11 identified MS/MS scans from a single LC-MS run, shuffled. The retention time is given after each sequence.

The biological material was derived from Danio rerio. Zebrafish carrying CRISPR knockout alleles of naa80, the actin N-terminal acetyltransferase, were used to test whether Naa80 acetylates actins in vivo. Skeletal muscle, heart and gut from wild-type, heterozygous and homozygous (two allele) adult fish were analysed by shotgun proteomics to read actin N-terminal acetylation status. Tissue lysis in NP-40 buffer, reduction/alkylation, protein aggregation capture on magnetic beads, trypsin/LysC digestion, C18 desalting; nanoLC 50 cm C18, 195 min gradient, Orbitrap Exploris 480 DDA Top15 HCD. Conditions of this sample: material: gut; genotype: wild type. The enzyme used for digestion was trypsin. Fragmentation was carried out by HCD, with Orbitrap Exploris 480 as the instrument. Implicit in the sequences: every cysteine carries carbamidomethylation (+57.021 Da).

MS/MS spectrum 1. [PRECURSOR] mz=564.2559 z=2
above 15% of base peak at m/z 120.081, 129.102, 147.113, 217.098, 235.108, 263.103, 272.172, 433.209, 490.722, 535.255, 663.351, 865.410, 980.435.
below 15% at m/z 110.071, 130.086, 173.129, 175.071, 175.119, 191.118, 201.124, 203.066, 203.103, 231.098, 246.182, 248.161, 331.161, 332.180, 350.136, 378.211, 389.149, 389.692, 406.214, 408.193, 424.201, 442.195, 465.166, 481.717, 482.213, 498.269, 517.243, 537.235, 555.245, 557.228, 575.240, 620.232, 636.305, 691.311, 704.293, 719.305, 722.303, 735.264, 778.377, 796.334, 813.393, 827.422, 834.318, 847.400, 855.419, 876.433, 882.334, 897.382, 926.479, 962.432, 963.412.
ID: FDSDKECVK
P(correct): 0.99
Ions assigned: F immonium (120.08), y7 (865.41), y7 2+ (433.21), y8 2+ (490.72), y8 (980.44), b2 (263.10), y1-H2O (129.10), a2 (235.11), y1 (147.11), y5 (663.35), y4 (535.26), y1-NH3 (130.09), y6 (778.38), y3 (406.21), y4-H2O (517.24), b7 (882.33), y8-H2O (962.43), y6 2+ (389.69), b6 (722.30), y8-NH3 2+ (482.21), y8-H2O 2+ (481.72), y7-H2O (847.40), y5 2+ (332.18), y2 (246.18), y8-NH3 (963.41), y7-H2O 2+ (424.20), b4 (465.17), b6-H2O (704.29), int DS (203.07), b3 (350.14), int DS-CO (175.07), int SDK (331.16), int ECV (389.15)
Retention time: 22.4 min

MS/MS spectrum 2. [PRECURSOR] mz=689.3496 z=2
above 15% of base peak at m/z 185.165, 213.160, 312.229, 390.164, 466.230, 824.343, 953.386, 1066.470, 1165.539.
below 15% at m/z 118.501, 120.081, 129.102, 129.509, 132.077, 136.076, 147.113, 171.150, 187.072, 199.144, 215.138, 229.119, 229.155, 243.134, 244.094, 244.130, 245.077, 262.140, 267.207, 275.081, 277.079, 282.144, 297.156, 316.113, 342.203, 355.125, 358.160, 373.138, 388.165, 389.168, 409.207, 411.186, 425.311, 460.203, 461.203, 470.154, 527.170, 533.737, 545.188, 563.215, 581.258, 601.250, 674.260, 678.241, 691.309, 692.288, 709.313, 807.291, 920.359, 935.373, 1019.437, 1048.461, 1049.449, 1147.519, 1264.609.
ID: IVVIEDQDGFDK
P(correct): 0.99
Ions assigned: a2 (185.17), b2 (213.16), y10 (1165.54), y8 (953.39), y9 (1066.47), y7 (824.34), y4 (466.23), b3 (312.23), y6 (709.31), y5 (581.26), y8-H2O (935.37), y6-NH3 (692.29), y11 (1264.61), int IE (243.13), y2 (262.14), int VV-CO (171.15), int VIE (342.20), int IE-CO (215.14), int VV (199.14), y1-H2O (129.10), int ED (245.08), y10-H2O (1147.52), y1 (147.11), y3 (409.21), y9 2+ (533.74), int IED (358.16), int DQ (244.09), int EDQ-H2O (355.13), int EDQ (373.14), b4 (425.31), y9-H2O (1048.46), F immonium (120.08), y2-H2O (244.13), y6-H2O (691.31), y9-NH3 (1049.45)
Retention time: 73.2 min

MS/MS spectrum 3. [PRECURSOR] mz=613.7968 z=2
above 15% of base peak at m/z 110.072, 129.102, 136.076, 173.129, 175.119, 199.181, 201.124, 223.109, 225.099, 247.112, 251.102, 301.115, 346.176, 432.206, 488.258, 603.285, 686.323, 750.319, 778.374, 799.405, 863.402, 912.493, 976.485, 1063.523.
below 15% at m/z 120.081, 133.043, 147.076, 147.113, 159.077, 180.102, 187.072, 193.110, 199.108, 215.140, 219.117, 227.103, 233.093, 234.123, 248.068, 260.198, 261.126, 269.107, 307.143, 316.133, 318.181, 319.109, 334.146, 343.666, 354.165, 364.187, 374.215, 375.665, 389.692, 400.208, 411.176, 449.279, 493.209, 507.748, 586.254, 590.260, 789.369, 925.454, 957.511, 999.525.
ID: YSIIM[+15.9949]DNGAAR
P(correct): 0.99
Ions assigned: y7 (750.32), y8 (863.40), y8-CH4SO (799.41), y7-CH4SO (686.32), Y immonium (136.08), y6 (603.29), b3-H2O (346.18), y5 (488.26), b2 (251.10), a2 (223.11), y8 2+ (432.21), y1 (175.12), y9-CH4SO (912.49), int SI-CO (173.13), y9 (976.49), int SI (201.12), y10 (1063.52), y10-CH4SO (999.53), y8-CH4SO 2+ (400.21), b2-H2O (233.09), y4 (374.22), y7 2+ (375.67), b3 (364.19), int IM[+15.9949] (261.13), y6-NH3 (586.25), y7-CH4SO 2+ (343.67)
Retention time: 43.1 min

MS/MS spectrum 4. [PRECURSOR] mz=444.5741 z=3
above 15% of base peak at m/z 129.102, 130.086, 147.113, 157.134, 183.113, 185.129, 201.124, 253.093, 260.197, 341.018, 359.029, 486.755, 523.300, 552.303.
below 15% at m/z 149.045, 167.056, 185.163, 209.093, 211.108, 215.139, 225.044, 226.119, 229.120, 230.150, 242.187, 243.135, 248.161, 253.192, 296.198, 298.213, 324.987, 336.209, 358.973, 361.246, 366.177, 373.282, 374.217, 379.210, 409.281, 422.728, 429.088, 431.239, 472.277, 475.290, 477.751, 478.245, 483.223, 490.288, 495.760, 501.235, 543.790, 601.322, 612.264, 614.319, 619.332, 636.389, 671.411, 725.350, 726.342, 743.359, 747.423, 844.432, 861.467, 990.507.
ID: EVIENKEEITK
P(correct): 0.99
Ions assigned: y1 (147.11), y1-H2O (129.10), y8-H2O 2+ (486.76), y1-NH3 (130.09), y9 2+ (552.30), a2 (201.12), y8 2+ (495.76), y7 2+ (431.24), y5 (619.33), y2 (248.16), y7 (861.47), y4 (490.29), y6 (747.42), y8 (990.51), y3 (361.25), y2-H2O (230.15), y7-NH3 2+ (422.73), b2-H2O (211.11), b2 (229.12), y6 2+ (374.22), y4-H2O (472.28), y5-H2O (601.32), int ENKE (501.24), y9-NH3 2+ (543.79)
Retention time: 26.3 min

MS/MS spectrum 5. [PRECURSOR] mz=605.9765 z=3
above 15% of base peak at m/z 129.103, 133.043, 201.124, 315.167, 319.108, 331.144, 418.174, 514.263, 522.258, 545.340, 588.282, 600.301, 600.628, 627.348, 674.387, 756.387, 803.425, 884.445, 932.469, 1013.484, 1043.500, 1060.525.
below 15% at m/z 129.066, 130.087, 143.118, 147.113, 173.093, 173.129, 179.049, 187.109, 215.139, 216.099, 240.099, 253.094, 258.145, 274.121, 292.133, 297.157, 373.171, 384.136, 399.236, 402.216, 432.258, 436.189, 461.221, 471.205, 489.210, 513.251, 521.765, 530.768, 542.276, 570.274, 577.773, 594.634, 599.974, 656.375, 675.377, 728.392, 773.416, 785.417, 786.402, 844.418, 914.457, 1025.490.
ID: RLEDLEQEEELREK
P(correct): 0.99
Ions assigned: b6 (756.39), b4 (514.26), b5 (627.35), y7 (932.47), y6 (803.43), y5 (674.39), b7 (884.45), y4 (545.34), p-NH3 3+ (600.30), y8 (1060.53), y8-NH3 (1043.50), y8-NH3 2+ (522.26), y1-H2O (129.10), b8 (1013.48), y1 (147.11), a6 (728.39), y6-H2O (785.42), y2-H2O (258.15), y7-H2O (914.46), y8-H2O 2+ (521.77), y5-H2O (656.38), y6 2+ (402.22), y3 (432.26), b3 (399.24), p-H2O 3+ (599.97), y1-NH3 (130.09), y8 2+ (530.77), y6-NH3 (786.40)
Retention time: 40.1 min

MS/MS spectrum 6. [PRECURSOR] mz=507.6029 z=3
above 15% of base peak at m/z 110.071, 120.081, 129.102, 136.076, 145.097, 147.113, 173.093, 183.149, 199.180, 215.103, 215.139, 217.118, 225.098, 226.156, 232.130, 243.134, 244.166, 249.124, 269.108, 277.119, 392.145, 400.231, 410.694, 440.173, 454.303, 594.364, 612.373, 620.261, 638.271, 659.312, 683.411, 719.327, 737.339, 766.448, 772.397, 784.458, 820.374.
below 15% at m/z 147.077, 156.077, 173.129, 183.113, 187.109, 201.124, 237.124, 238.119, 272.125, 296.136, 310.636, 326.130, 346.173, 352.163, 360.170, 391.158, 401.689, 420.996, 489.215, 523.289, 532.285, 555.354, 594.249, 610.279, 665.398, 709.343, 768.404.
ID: MHGGGPTVTAGTPLPK
P(correct): 0.99
Ions assigned: y2 (244.17), b7-H2O (620.26), b7 (638.27), y6 (612.37), y8 (784.46), y7 (683.41), y4 (454.30), b5 (440.17), b2 (269.11), int TA-CO (145.10), y1-H2O (129.10), b8 (737.34), H immonium (110.07), y6-H2O (594.36), int TA (173.09), y1 (147.11), b8-H2O (719.33), b9-H2O (820.37), y8-H2O (766.45), y2-H2O (226.16), b9-H2O 2+ (410.69), a8 (709.34), a7 (610.28), int TV-CO (173.13), y7-H2O (665.40), y5 (555.35), int TV (201.12), int TV-H2O (183.11), b8-H2O 2+ (360.17), b7-H2O 2+ (310.64), b3 (326.13)
Retention time: 36.2 min

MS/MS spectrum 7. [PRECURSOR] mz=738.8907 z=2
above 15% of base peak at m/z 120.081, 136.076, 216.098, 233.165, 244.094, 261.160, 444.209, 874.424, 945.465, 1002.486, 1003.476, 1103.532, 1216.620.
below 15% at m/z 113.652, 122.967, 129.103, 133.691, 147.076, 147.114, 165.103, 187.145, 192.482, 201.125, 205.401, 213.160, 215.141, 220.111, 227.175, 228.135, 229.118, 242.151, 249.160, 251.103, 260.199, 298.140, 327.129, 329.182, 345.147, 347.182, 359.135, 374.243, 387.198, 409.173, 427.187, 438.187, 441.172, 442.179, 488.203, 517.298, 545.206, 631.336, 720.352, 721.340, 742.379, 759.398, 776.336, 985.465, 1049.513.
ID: FLITGADQNQELK
P(correct): 0.99
Ions assigned: y10 (1103.53), b2 (261.16), a2 (233.17), y9 (1002.49), F immonium (120.08), int DQ-CO (216.10), y11 (1216.62), y7 (874.42), int DQ (244.09), y8 (945.47), y5 (631.34), int IT (215.14), y6 (759.40), int LI (227.18), y1 (147.11), b3 (374.24), y4 (517.30), y9-NH3 (985.47), y6-NH3 (742.38), y1-H2O (129.10), int IT-CO (187.15), y2 (260.20)
Retention time: 72.4 min

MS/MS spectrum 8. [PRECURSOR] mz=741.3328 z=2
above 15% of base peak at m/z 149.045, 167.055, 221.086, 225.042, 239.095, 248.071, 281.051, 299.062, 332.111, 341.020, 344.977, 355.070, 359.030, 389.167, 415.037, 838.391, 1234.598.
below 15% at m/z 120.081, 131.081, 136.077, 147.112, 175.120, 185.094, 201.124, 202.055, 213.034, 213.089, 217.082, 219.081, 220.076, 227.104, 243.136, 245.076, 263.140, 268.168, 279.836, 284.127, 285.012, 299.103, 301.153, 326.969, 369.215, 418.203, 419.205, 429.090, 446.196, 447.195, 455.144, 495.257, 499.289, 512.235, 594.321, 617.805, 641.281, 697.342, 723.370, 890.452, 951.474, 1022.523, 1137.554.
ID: SCPDAIDEVFNSK
P(correct): 0.99
Ions assigned: y11 (1234.60), y7 (838.39), b2 (248.07), y4 (495.26), y11 2+ (617.81), y9 (1022.52), y10 (1137.55), y8 (951.47), F immonium (120.08), a2 (220.08), y6 (723.37), y5 (594.32), y1 (147.11)
Retention time: 84.9 min

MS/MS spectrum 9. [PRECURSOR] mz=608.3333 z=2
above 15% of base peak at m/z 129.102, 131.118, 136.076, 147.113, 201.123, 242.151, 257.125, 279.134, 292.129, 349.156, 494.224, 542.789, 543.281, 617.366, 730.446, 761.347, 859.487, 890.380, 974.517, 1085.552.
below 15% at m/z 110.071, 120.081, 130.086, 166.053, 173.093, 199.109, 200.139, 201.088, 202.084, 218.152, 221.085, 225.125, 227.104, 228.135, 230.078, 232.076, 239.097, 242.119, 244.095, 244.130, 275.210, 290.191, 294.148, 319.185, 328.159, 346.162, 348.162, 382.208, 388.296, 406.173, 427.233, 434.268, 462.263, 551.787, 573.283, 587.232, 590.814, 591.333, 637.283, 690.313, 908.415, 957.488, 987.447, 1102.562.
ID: LQDEINDLKK
P(correct): 0.99
Ions assigned: y8 (974.52), y1-H2O (129.10), b2 (242.15), y9-NH3 2+ (543.28), y1 (147.11), y5 (617.37), y7 (859.49), y9-NH3 (1085.55), y9-H2O 2+ (542.79), y6 (730.45), y1-NH3 (130.09), y2 (275.21), b2-NH3 (225.13), y9 (1102.56), y3 (388.30), y9 2+ (551.79), y8-NH3 (957.49)
Retention time: 32.3 min

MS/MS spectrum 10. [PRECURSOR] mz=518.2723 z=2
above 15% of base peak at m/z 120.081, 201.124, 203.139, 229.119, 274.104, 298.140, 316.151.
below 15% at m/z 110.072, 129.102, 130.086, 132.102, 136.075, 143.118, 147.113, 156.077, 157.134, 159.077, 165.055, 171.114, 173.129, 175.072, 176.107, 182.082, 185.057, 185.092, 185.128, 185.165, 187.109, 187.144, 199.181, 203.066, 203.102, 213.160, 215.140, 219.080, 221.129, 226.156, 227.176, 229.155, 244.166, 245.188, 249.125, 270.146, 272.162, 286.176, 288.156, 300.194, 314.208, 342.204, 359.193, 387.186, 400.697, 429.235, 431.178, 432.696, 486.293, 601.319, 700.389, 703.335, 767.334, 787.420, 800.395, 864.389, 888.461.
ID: FTSVDELPK
P(correct): 0.99
Ions assigned: F immonium (120.08), y2 (244.17), y7 (787.42), a2 (221.13), y1-H2O (129.10), y8 (888.46), y1 (147.11), b2 (249.13), y5 (601.32), y2-H2O (226.16), y1-NH3 (130.09), y6 (700.39), y4 (486.29)
Retention time: 54.0 min

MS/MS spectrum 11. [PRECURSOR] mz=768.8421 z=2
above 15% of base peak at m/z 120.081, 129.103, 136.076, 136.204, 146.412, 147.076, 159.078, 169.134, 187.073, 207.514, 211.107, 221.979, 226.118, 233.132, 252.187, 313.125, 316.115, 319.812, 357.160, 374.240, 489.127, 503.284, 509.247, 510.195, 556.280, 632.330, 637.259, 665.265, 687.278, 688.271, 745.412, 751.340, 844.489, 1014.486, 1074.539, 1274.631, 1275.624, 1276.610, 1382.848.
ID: DAEM[+15.9949]DDVLEEAGVK
P(correct): 0.99
Ions assigned: y7 (745.41), y8 (844.49), a2 (159.08), y10 (1074.54), b2 (187.07), b3 (316.12), y6 (632.33), y1-H2O (129.10), y4 (374.24), y5 (503.28)
Retention time: 81.3 min